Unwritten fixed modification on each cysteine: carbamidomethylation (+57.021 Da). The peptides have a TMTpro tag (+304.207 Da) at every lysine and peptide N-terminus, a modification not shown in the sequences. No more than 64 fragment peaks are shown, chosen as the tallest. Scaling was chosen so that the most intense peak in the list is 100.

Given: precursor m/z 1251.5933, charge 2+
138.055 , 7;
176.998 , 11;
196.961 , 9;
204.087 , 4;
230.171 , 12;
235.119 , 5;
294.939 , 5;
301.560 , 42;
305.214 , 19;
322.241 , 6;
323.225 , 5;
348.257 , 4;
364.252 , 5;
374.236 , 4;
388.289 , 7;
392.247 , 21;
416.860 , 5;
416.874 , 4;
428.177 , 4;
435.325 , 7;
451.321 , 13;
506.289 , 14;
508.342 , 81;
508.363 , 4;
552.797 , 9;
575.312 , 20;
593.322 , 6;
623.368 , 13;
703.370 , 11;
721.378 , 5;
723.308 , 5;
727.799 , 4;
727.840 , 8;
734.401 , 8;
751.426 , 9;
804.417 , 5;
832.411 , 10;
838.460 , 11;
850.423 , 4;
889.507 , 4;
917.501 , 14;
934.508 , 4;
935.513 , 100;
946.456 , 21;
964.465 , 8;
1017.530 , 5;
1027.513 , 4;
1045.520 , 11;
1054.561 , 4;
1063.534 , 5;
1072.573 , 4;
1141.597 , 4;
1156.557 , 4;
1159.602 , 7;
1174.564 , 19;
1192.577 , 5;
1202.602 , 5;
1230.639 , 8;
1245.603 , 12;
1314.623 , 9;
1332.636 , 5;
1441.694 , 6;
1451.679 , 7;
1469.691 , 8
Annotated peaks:
235.119,int(HP)
305.214,tag ion
364.252,a1
392.247,b1
428.177,int(PSQD)
451.321,y1
506.289,b2
508.342,y2
575.312,b3-H2O
593.322,b3
623.368,y3
703.370,b4-H2O
721.378,b4
734.401,y4-NH3
751.426,y4
832.411,b5-H2O
838.460,y5
850.423,b5
917.501,y6-H2O
935.513,y6
946.456,b6-H2O
964.465,b6
1045.520,b7-H2O
1054.561,y7-H2O
1063.534,b7
1072.573,y7
1141.597,y8-H3PO4
1174.564,b8-H2O
1192.577,b8
1202.602,prec-H3PO4^2
1245.603,b9-H2O
1332.636,b10-H3PO4
1469.691,b11-H3PO4
Match: SNSQENVEAS(ph)HPSQDGK (moderate); SNS(ph)QENVEASHPSQDGK (very low)
Too few site-determining ions to place the modification firmly.
Source protein: Amyloid-beta A4 precursor protein-binding family A member 1 (Apba1, B2RUJ5)

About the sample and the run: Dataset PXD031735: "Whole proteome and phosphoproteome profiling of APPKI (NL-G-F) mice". Species sampled: Mus musculus. The sample: material: brain. Proteins were cut into peptides with trypsin. The instrument in this experiment was Q Exactive HF; ions were fragmented by HCD.